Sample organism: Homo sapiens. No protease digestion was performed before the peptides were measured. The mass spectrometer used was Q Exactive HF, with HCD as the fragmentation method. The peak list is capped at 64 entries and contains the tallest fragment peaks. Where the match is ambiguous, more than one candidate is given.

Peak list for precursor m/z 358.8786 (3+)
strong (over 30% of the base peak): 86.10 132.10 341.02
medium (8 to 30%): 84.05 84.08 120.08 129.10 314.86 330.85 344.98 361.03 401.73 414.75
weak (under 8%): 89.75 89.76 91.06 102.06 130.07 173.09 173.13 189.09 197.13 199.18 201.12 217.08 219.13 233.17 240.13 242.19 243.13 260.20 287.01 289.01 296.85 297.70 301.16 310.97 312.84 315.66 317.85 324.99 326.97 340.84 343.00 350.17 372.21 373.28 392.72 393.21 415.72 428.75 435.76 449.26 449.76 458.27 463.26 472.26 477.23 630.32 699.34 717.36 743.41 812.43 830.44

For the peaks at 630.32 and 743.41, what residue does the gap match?
With a residue mass of 113.08, leucine or isoleucine (L/I) matches the gap of 113.09.

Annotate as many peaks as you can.
  84.05 immonium E-H2O
  84.08 immonium K-NH3
  86.10 immonium L/I
  102.06 immonium E
  132.10 y1
  189.09 a2
  201.12 y2-H2O
  217.08 b2
  219.13 y2
  315.66 b5 2+
  372.21 b6 2+
  428.75 b7 2+
  463.26 b8-H2O 2+
  472.26 b8 2+
  630.32 b5
  743.41 b6

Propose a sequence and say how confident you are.
SERKEILSL
Certainty: 98%

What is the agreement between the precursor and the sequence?
Against the calculated m/z of 358.8766, the error is +5.5 ppm.